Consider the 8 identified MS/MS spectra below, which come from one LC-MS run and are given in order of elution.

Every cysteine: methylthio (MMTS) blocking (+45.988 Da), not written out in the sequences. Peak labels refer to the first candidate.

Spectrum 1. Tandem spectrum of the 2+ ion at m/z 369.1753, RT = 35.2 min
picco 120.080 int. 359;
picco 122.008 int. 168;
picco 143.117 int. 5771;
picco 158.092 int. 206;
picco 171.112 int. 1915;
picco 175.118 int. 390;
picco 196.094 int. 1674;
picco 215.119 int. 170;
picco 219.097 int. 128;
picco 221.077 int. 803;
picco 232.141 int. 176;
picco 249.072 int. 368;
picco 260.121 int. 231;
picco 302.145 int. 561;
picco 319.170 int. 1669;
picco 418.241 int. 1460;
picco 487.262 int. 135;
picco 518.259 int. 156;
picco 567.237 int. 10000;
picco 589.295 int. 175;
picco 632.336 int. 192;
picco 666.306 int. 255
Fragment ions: 175.118 y(1)+ +R, 232.141 y(2)+ +G, 319.170 y(3)+ +S, 418.241 y(4)+ +V, 567.237 y(5)+ +C, 666.306 y(6)+ +V, 171.112 b(2)+ +AV, 158.092 y(1)-NH3+, 302.145 y(3)-NH3+, 143.117 a(2)+, 221.077 internal VC-CO, 249.072 internal VC
Interpretation: AVCVSGR (very high)
Chemical formula: C28H52N10O9S2
Calculated mass: 736.3360 Da
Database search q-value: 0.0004
Species: Heligmosomoides polygyrus
Order not fixed by the main ion series: none

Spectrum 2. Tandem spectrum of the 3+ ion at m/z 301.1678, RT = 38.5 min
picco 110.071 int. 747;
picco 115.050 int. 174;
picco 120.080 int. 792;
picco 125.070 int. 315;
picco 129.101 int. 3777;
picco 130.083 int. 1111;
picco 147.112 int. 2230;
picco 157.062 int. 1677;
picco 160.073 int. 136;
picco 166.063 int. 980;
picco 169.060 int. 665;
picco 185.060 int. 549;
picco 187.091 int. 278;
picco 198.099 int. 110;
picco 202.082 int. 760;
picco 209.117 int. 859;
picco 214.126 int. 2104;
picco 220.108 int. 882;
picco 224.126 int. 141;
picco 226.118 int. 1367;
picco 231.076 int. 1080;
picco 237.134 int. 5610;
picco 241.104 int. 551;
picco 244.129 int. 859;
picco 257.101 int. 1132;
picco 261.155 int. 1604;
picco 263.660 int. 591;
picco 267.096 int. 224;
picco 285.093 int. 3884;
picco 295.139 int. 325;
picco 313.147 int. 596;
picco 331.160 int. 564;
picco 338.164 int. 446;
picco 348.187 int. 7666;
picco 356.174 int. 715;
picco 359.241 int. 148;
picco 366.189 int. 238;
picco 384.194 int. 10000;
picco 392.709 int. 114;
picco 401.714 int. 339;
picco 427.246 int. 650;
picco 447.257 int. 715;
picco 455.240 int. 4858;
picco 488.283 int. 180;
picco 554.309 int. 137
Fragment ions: 147.112 y(1)+ +K, 261.155 y(2)+ +N, 348.187 y(3)+ +S, 447.257 y(4)+ +V, 401.714 y(7)++ +HFA, 237.134 b(2)+ +VH, 455.240 b(4)+ +FA, 554.309 b(5)+ +V, 129.101 y(1)-H2O+, 244.129 y(2)-NH3+, 331.160 y(3)-NH3+, 392.709 y(7)-H2O++, 366.189 b(3)-H2O+, 427.246 a(4)+, 202.082 internal SN, 356.174 internal HFA, 110.071 immonium H, 120.080 immonium F
Interpretation: VHFAVSNK (very high)
Chemical formula: C41H64N12O11
Calculated mass: 900.4818 Da
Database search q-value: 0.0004
Species: Heligmosomoides polygyrus
Order not fixed by the main ion series: F3-A4

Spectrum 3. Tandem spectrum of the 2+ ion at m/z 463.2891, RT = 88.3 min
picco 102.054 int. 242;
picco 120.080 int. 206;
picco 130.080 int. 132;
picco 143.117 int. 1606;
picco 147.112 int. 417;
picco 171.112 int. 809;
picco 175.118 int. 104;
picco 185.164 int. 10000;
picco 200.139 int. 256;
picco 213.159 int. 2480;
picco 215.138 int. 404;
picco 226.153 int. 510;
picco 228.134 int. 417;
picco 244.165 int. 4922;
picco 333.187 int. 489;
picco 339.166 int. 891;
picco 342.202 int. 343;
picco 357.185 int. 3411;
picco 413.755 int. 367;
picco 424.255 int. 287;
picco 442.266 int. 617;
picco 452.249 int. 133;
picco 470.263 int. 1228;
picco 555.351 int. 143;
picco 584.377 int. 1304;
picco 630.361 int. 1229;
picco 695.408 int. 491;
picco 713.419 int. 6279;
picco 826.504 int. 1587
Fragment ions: 147.112 y(1)+ +K, 244.165 y(2)+ +P, 584.377 y(5)+ +LNI, 713.419 y(6)+ +E, 826.504 y(7)+ +I, 413.755 y(7)++, 213.159 b(2)+ +VI, 342.202 b(3)+ +E, 226.153 y(2)-H2O+, 695.408 y(6)-H2O+, 185.164 a(2)+, 200.139 internal LN-CO, 228.134 internal LN, 470.263 internal IELN, 102.054 immonium E
Interpretation: VIELNIPK (very high)
Chemical formula: C43H76N10O12
Calculated mass: 924.5644 Da
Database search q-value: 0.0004
Species: Heligmosomoides polygyrus
Order not fixed by the main ion series: L4-I6

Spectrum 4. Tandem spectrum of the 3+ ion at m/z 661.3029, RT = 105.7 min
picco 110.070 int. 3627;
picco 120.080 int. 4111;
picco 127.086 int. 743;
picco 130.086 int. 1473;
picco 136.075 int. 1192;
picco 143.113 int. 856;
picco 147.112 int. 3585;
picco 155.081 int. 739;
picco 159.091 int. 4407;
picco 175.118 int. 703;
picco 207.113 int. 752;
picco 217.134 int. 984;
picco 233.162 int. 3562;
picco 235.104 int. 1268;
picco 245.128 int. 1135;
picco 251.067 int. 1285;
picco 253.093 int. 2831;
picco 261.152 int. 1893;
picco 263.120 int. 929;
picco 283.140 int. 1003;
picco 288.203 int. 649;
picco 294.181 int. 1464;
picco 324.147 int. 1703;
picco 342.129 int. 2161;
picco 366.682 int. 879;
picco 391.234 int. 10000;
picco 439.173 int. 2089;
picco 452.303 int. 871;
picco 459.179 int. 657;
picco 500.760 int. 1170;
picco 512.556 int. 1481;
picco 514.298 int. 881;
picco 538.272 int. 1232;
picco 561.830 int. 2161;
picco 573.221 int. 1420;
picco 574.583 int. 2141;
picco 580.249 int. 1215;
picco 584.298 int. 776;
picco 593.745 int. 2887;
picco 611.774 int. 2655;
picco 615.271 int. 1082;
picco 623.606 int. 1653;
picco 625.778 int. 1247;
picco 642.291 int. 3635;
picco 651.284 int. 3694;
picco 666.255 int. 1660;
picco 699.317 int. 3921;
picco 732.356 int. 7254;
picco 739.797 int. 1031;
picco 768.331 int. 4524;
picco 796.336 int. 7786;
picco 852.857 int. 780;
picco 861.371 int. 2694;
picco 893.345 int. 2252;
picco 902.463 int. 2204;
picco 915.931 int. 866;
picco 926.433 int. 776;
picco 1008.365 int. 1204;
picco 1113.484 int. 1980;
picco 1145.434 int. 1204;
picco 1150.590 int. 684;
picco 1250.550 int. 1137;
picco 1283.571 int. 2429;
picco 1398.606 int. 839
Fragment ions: 147.112 y(1)+ +K, 294.181 y(2)+ +F, 391.234 y(3)+ +P, 732.356 y(6)+ +PED, 366.682 y(6)++, 926.433 y(8)+ +GH, 861.371 y(14)++, 574.583 y(14)+++, 623.606 y(15)+++ +F, 1113.484 b(9)+, 1250.550 b(10)+ +H, 625.778 b(10)++, 796.336 b(13)++ +PED, 130.086 y(1)-NH3+, 852.857 y(14)-NH3++, 233.162 a(2)+, 342.129 internal PED, 110.070 immonium H, 120.080 immonium F
Interpretation: LFMQEFMEGHPEDPFK (high)
Chemical formula: C91H128N20O26S2
Calculated mass: 1980.8750 Da
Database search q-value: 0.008
Species: Heligmosomoides polygyrus
Order not fixed by the main ion series: M3-E8, P11-D13

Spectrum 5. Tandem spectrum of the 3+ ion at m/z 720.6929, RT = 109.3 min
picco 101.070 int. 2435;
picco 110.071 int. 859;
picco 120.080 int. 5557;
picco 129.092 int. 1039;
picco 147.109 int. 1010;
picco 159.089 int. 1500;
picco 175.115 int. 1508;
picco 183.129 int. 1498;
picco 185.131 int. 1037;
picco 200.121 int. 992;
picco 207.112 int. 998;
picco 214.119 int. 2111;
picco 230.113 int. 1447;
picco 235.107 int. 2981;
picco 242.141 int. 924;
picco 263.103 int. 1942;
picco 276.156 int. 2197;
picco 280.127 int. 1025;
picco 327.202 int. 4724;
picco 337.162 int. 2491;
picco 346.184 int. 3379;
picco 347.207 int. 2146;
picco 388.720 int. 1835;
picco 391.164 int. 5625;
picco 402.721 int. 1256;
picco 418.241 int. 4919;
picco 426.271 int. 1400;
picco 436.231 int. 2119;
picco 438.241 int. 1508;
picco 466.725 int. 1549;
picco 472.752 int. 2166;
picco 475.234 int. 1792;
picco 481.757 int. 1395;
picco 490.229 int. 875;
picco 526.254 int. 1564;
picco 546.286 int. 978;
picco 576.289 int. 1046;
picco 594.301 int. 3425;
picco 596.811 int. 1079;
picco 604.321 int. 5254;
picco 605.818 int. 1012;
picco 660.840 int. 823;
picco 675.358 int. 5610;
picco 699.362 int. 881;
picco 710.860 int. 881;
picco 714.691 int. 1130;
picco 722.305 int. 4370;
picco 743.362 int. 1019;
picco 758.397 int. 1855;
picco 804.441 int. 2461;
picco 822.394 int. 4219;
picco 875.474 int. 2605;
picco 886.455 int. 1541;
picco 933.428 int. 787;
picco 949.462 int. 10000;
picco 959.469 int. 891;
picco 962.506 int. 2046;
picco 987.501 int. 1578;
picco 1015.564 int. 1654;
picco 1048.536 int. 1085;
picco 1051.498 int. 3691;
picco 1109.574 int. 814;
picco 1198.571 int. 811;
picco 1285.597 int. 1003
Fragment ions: 347.207 y(3)+ +ATR, 418.241 y(4)+ +A, 604.321 y(5)+ +W, 675.358 y(6)+ +A, 822.394 y(7)+ +M[Oxidation], 1051.498 y(9)+ +TQ, 526.254 y(9)++, 1198.571 y(10)+ +F, 1285.597 y(11)+ +S, 337.162 b(3)+ +AQH, 436.231 b(4)+ +V, 594.301 b(6)+ +GT, 346.184 b(7)++ +P, 804.441 b(8)+ +I, 402.721 b(8)++, 875.474 b(9)+ +A, 438.241 b(9)++, 962.506 b(10)+ +S, 481.757 b(10)++, 1109.574 b(11)+ +F, 605.818 b(12)++ +T, 743.362 b(14)++ +QM[Oxidation], 758.397 y(7)-CH4SO+, 886.455 y(8)-CH4SO+, 933.428 y(8)-NH3+, 466.725 y(8)-H2O++, 987.501 y(9)-CH4SO+, 576.289 b(6)-H2O+, 472.752 b(10)-H2O++, 546.286 b(11)-H2O++, 596.811 b(12)-H2O++, 660.840 b(13)-H2O++, 699.362 precursor-CH4SO+++, 714.691 precursor-H2O+++, 185.131 internal IA, 207.112 internal SF-CO, 230.113 internal TQ, 235.107 internal SF, 101.070 immonium Q, 110.071 immonium H, 120.080 immonium F
Interpretation: AQHVGTPIASFTQM[Oxidation]AWAATR (very high)
Chemical formula: C95H146N28O28S
Calculated mass: 2159.0582 Da
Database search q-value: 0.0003
Species: Heligmosomoides polygyrus
Order not fixed by the main ion series: A1-H3, G5-T6, A18-R20

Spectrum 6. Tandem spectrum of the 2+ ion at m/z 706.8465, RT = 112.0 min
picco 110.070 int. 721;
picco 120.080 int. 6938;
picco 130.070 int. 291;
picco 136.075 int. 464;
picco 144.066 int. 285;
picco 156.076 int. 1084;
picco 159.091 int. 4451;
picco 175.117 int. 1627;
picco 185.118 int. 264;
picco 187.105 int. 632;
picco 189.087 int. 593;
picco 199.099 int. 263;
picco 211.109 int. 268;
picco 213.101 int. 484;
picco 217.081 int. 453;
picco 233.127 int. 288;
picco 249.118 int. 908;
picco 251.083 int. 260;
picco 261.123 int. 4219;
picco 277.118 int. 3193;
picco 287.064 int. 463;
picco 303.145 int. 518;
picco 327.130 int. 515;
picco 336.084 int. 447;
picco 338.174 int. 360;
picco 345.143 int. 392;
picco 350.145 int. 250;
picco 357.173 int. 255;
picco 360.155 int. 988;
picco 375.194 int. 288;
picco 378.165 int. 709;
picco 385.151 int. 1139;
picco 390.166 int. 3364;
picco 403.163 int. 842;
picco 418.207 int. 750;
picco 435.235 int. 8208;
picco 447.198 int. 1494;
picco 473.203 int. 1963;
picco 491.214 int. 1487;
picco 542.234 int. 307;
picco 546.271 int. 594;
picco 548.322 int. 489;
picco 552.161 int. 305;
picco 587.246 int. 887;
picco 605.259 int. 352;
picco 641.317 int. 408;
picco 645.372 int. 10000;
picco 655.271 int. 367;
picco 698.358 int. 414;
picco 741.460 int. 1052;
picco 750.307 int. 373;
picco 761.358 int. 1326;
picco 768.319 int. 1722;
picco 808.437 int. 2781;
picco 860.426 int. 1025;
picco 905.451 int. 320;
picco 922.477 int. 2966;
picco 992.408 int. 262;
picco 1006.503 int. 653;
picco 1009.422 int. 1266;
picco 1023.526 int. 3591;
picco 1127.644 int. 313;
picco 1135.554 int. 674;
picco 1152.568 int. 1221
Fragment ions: 175.117 y(1)+ +R, 435.235 y(3)+ +PY, 548.322 y(4)+ +I, 645.372 y(5)+ +P, 808.437 y(6)+ +Y, 922.477 y(7)+ +N, 1023.526 y(8)+ +T, 1152.568 y(9)+ +E, 261.123 b(2)+ +[Acetyl]-AF, 390.166 b(3)+ +E, 491.214 b(4)+ +T, 605.259 b(5)+ +N, 768.319 b(6)+ +Y, 418.207 y(3)-NH3+, 905.451 y(7)-NH3+, 1006.503 y(8)-NH3+, 641.317 y(10)-H2O++, 473.203 b(4)-H2O+, 587.246 b(5)-H2O+, 750.307 b(6)-H2O+, 233.127 a(2)+, 277.118 internal FE, 360.155 internal FET-H2O, 378.165 internal FET, 120.080 immonium F, 136.075 immonium Y
Interpretation: [Acetyl]-AFETNYPIPYR (very high)
Chemical formula: C67H93N15O19
Calculated mass: 1411.6772 Da
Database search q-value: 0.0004
Species: Heligmosomoides polygyrus
Order not fixed by the main ion series: A1-F2, P9-Y10

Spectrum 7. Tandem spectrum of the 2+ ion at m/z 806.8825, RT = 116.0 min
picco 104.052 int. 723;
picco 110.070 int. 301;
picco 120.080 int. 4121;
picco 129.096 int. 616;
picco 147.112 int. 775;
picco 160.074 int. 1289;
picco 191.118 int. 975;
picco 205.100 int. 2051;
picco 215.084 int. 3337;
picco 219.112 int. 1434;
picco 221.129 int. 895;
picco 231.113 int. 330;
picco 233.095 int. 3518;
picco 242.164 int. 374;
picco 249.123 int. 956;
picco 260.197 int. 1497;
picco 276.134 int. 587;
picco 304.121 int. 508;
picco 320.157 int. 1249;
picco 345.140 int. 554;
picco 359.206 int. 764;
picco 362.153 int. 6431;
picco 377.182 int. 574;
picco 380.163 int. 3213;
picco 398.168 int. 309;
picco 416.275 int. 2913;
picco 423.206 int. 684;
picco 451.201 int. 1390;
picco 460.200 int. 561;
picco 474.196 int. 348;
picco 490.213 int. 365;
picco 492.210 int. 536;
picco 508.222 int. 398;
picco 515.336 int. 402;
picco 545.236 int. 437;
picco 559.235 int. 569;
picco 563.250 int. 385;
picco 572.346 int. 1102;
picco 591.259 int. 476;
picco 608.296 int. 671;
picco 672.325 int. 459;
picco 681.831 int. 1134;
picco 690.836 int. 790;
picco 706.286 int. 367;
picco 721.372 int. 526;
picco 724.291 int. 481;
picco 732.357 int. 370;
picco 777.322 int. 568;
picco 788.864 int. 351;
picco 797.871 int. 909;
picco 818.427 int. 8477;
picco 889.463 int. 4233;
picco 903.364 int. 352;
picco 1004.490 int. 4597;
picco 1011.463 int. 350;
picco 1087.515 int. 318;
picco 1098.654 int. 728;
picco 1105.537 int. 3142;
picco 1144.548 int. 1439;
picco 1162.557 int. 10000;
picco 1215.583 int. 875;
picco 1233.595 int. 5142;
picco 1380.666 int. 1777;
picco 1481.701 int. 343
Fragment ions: 147.112 y(1)+ +K, 260.197 y(2)+ +L, 721.372 y(7)+, 818.427 y(8)+ +P, 889.463 y(9)+ +A, 1004.490 y(10)+ +D, 1105.537 y(11)+ +T, 1162.557 y(12)+ +G, 1233.595 y(13)+ +A, 1380.666 y(14)+ +F, 690.836 y(14)++, 1481.701 y(15)+ +T, 233.095 b(2)+ +MT, 380.163 b(3)+ +F, 451.201 b(4)+ +A, 508.222 b(5)+ +G, 724.291 b(7)+ +TD, 1144.548 y(12)-H2O+, 1215.583 y(13)-H2O+, 608.296 y(13)-H2O++, 681.831 y(14)-H2O++, 732.357 y(15)-H2O++, 215.084 b(2)-H2O+, 362.153 b(3)-H2O+, 490.213 b(5)-H2O+, 591.259 b(6)-H2O+, 706.286 b(7)-H2O+, 777.322 b(8)-H2O+, 205.100 a(2)+, 423.206 a(4)+, 797.871 precursor-H2O++, 191.118 internal FA-CO, 219.112 internal FA, 221.129 internal TF-CO, 231.113 internal TF-H2O, 249.123 internal TF, 276.134 internal FAG, 345.140 internal AGTD, 377.182 internal TFAG, 559.235 internal PCGVGV, 104.052 immonium M, 120.080 immonium F
Interpretation: MTFAGTDAPCGVGVLK (very high)
Chemical formula: C69H113N17O21S3
Calculated mass: 1611.7459 Da
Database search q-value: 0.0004
Order not fixed by the main ion series: C10-V14

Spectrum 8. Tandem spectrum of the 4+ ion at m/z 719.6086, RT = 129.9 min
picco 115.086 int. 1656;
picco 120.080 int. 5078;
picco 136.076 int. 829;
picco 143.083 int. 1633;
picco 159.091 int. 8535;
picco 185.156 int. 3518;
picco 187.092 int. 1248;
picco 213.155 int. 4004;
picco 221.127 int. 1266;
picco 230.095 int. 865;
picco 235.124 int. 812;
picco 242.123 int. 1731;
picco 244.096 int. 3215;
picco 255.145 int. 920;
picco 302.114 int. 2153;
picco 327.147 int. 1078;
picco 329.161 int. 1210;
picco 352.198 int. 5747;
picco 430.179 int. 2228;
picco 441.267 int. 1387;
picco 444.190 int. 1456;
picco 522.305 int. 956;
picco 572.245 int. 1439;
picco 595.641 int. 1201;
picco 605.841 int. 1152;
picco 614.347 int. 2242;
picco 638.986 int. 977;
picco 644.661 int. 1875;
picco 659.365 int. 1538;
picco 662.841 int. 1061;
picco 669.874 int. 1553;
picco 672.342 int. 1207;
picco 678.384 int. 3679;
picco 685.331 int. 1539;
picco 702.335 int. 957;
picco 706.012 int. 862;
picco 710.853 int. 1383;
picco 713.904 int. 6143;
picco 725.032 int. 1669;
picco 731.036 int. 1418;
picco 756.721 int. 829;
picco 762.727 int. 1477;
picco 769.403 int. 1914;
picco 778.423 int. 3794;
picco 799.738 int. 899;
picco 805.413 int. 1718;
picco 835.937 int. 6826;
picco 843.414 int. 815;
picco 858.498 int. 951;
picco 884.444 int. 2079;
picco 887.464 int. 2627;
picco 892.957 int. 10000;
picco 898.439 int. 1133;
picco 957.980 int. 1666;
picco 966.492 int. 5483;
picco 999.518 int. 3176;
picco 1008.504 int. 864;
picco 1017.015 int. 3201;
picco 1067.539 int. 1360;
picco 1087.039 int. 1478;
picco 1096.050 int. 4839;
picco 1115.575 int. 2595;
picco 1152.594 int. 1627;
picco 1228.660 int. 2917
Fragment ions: 255.145 y(2)+ +HV, 352.198 y(3)+ +P, 522.305 y(5)+ +GL, 659.365 y(6)+ +H, 858.498 y(8)+ +AK, 614.347 y(11)++ +QQL, 678.384 y(12)++ +Q, 713.904 y(13)++ +A, 778.423 y(14)++ +E, 835.937 y(15)++ +D, 892.957 y(16)++ +N, 595.641 y(16)+++, 966.492 y(17)++ +F, 644.661 y(17)+++, 1017.015 y(18)++ +T, 1067.539 y(19)++ +T, 1096.050 y(20)++ +G, 731.036 y(20)+++, 1152.594 y(21)++ +L, 143.083 b(2)+ +AA, 329.161 b(3)+ +W, 444.190 b(4)+ +D, 572.245 b(5)+ +Q, 685.331 b(6)+ +L, 605.841 y(11)-NH3++, 669.874 y(12)-NH3++, 884.444 y(16)-NH3++, 957.980 y(17)-NH3++, 1008.504 y(18)-NH3++, 1087.039 y(20)-H2O++, 115.086 a(2)+, 244.096 internal DQ, 302.114 internal WD, 120.080 immonium F, 159.091 immonium W
Interpretation: AAWDQLGTTFNDEAQQQLAKHGLPHV (very high)
Chemical formula: C127H191N37O40
Calculated mass: 2874.4049 Da
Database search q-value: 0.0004
Order not fixed by the main ion series: Q16-L18, A19-K20, G22-L23, H25-V26

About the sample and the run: The sample under study is from Heligmosomoides polygyrus bakeri. Proteolysis: trypsin. Instrument = LTQ Orbitrap Elite.